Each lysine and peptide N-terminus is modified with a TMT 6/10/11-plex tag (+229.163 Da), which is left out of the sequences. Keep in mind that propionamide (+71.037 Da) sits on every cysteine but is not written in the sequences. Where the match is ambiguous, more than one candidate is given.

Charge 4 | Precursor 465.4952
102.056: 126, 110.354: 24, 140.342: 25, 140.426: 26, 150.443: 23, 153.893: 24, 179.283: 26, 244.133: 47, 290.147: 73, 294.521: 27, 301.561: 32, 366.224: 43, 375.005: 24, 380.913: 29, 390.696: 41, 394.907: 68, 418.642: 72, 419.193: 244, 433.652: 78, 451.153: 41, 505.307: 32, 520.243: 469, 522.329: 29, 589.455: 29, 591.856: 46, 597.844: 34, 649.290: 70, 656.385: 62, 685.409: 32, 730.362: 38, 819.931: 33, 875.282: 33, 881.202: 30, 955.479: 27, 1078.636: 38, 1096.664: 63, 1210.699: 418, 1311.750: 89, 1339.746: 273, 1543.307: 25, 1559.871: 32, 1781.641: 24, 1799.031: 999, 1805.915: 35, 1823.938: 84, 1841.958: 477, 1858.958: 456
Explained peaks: 290.147 y2 +RD, 419.193 y3 +E, 520.243 y4 +T, 649.290 y5 +E, 294.521 b5^3, 505.307 b7^2 +GA, 1096.664 b8 +S, 366.224 b8^3, 1210.699 b9 +N, 1339.746 b10 +E, 1078.636 b8-18, 1311.750 a10, 102.056 E immonium
Sequences that fit:
* LRRPEGASNETERD | 0.99
Formula: C72[13C]4H128N25[15N]O28; Error: +1.1 ppm; Share of listed intensity explained: 39%; Protein: Peroxisomal membrane protein PEX14 (Pex14, Q9R0A0); Residues: 363-376; Measured neutral mass: 1857.952 Da

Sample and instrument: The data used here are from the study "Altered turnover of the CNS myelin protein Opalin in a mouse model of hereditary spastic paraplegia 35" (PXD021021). Derived from Mus musculus. The study asks how loss of fatty acid 2-hydroxylase (FA2H), the cause of spastic paraplegia 35, changes the protein make-up of central nervous system myelin. Brain myelin from wild-type and FA2H knockout mice aged 6, 13 and 17 months was compared by TMT-labelled quantitative proteomics. Conditions of this sample: material: brain myelin; mixed conditions: wild type and FA2H knockout at 6, 13 and 17 months. The proteins were cleaved with trypsin. The experiment used LTQ Orbitrap Velos as its mass spectrometer. Fragment peaks have been charge-reduced to 1+ wherever their charge could be determined.